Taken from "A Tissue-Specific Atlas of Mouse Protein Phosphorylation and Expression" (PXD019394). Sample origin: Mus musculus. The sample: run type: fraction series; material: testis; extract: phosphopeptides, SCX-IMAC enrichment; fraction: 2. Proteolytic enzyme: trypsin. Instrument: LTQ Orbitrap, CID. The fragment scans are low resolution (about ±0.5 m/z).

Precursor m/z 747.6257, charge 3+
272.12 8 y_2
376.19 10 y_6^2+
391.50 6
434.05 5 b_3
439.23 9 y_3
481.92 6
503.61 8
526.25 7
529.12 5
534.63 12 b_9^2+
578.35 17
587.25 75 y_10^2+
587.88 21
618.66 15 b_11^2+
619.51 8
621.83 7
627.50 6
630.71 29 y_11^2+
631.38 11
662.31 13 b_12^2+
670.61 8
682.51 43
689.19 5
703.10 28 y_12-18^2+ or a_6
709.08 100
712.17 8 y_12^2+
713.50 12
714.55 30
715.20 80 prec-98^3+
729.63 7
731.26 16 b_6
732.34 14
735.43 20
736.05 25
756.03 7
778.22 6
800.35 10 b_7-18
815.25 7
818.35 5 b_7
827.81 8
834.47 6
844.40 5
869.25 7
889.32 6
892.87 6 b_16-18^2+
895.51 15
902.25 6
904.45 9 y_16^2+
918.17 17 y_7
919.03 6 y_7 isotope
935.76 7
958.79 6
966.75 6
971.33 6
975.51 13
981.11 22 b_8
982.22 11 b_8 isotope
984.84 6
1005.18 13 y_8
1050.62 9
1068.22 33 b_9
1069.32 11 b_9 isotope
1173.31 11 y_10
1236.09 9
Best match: C[+57.0215]IC[+57.0215]PSLSYSPASS[+79.9663]PQSS[+79.9663]PR (75%); else C[+57.0215]IC[+57.0215]PSLSYSPASS[+79.9663]PQS[+79.9663]SPR (15%)
From protein: Calcium/calmodulin-dependent protein kinase kinase 2 (Camkk2, Q8C078)
Position in protein: 121-139
Protein's organism: Mus musculus
Neutral mass: 2239.855 Da